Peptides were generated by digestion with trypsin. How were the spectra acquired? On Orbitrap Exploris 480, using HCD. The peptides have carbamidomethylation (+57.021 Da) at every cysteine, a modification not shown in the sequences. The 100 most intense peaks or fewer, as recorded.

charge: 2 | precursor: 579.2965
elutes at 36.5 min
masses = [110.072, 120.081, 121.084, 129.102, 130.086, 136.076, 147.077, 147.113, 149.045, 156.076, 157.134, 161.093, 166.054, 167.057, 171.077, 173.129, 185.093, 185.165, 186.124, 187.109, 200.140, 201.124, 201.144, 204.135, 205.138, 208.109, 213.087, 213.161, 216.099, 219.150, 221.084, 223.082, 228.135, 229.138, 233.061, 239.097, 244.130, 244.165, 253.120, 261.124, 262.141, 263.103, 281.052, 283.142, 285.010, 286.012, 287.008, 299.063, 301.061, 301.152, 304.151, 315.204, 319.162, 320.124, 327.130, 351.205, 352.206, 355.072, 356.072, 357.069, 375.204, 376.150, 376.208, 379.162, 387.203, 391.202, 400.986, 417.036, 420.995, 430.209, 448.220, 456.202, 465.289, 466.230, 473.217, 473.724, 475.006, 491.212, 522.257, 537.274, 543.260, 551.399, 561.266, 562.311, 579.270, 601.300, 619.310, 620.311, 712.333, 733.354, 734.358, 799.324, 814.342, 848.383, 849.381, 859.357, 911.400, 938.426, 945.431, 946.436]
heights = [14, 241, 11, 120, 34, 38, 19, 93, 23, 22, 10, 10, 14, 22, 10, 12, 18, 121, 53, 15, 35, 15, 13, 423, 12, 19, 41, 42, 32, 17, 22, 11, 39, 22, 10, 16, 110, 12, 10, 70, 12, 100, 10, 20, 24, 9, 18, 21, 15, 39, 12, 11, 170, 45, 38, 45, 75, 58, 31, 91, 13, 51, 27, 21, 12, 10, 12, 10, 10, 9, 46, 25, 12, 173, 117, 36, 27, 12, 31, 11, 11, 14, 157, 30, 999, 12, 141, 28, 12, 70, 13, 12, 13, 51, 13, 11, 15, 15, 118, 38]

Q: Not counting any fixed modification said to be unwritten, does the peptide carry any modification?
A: No, none.

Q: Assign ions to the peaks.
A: [(147.113, "y1"), (262.141, "y2"), (522.257, "y4"), (619.310, "y5"), (733.354, "y6"), (848.383, "y7"), (945.431, "y8"), (473.217, "y8 2+"), (213.161, "b2"), (129.102, "y1-H2O"), (130.086, "y1-NH3"), (244.130, "y2-H2O"), (601.300, "y5-H2O"), (301.152, "y5-H2O 2+"), (185.165, "a2"), (327.130, "int(PDN)"), (376.150, "int(PYD)"), (136.076, "imm Y"), (473.724, "y8 2+ 13C"), (620.311, "y5 13C"), (734.358, "y6 13C"), (849.381, "y7 13C"), (946.436, "y8 13C")]

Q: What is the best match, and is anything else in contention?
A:
- IVPDNPPYDK: firm